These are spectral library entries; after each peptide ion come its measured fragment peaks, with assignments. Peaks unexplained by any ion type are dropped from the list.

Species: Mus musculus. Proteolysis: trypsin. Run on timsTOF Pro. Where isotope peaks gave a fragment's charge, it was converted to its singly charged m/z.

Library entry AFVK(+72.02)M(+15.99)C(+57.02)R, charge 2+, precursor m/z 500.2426
219.1162 2 b2
318.1823 3 b3
335.1476 3 y2
341.6532 2 y4^2
665.2806 1 y4-NH3
665.3324 1 b5
682.3004 74 y4
781.3691 100 y5
825.3651 1 b6
928.4368 17 y6
Confidence: 0.90